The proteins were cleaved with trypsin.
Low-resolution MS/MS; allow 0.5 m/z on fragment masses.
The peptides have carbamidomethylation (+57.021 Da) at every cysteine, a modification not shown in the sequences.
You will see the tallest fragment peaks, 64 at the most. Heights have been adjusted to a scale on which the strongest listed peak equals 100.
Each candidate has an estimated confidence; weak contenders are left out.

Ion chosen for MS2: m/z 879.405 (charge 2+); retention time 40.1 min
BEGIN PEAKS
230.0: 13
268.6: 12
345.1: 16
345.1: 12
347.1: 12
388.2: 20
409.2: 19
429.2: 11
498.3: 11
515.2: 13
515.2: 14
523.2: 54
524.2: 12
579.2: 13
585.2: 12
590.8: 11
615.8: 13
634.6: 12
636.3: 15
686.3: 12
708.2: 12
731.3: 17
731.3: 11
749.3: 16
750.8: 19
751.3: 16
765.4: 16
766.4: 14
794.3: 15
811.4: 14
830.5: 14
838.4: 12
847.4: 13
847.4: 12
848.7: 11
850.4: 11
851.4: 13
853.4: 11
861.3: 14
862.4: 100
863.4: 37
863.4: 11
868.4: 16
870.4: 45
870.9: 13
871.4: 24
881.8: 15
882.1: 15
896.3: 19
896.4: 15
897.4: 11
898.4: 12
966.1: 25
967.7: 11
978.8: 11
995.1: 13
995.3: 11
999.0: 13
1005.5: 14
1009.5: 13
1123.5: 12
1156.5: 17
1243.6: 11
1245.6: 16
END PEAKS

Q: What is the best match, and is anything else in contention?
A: GLSEQSM(ox)FPEINFDK, 99%

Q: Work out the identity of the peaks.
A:
m/z 230.0: a3
m/z 409.2: y3
m/z 498.3: b5-NH3
m/z 515.2: b5
m/z 523.2: y4
m/z 524.2: y4 isotope
m/z 585.2: b6-NH3
m/z 636.3: y5
m/z 686.3: y11++
m/z 731.3: b7-H2O
m/z 749.3: b7
m/z 750.8: y12++
m/z 765.4: y6
m/z 794.3: y13++
m/z 862.4: y7
m/z 863.4: y7 isotope
m/z 868.4: a8
m/z 870.4: parent-H2O++
m/z 896.3: b8
m/z 1009.5: y8
m/z 1156.5: y9
m/z 1243.6: y10

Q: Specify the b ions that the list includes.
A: b5, b7 and b8.